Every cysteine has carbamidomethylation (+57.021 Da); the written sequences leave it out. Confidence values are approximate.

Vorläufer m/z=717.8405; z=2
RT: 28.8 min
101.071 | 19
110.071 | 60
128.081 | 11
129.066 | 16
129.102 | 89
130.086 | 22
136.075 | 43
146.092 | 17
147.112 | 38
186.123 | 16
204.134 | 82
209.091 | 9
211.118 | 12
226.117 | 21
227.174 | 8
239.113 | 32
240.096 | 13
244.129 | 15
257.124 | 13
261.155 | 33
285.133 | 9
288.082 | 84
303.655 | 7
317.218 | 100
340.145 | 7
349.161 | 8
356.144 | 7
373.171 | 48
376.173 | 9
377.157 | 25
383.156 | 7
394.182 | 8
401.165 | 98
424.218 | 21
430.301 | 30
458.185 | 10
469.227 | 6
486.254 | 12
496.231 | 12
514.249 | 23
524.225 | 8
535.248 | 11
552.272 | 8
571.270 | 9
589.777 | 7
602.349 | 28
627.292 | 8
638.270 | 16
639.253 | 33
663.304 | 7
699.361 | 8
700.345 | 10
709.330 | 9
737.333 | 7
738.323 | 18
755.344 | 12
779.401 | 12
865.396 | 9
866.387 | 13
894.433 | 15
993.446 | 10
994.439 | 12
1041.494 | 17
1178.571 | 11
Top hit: QQHFDVQQYNK, near certain, 99%
Calculated mass: 1433.6688 Da; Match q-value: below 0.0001; Source protein: Calcium uniporter regulatory subunit MCUb, mitochondrial (MCUB, Q9NWR8); Species: Homo sapiens; Observed mass: 1433.666 Da
Peak annotations: [(101.071, "a1"), (110.071, "immonium H"), (129.102, "y1-H2O"), (130.086, "y1-NH3"), (136.075, "immonium Y"), (147.112, "y1"), (239.113, "b2-H2O"), (240.096, "b2-NH3"), (244.129, "y2-NH3"), (257.124, "b2"), (261.155, "y2"), (285.133, "internal HF"), (376.173, "b3-H2O"), (377.157, "b3-NH3"), (394.182, "b3"), (424.218, "y3"), (524.225, "b4-NH3"), (535.248, "y4-NH3"), (552.272, "y4"), (589.777, "y9 2+"), (638.270, "b5-H2O"), (639.253, "b5-NH3"), (663.304, "y5-NH3"), (709.330, "p-NH3 2+"), (737.333, "b6-H2O"), (738.323, "b6-NH3"), (755.344, "b6"), (779.401, "y6"), (865.396, "b7-H2O"), (866.387, "b7-NH3"), (894.433, "y7"), (993.446, "b8-H2O"), (994.439, "b8-NH3"), (1041.494, "y8"), (1178.571, "y9")]

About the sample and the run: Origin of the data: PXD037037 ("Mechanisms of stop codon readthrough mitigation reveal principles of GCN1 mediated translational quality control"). Organisms in this study: Caenorhabditis elegans and Homo sapiens. enzyme=trypsin. The instrument in this experiment was Q Exactive HF; ions were fragmented by HCD.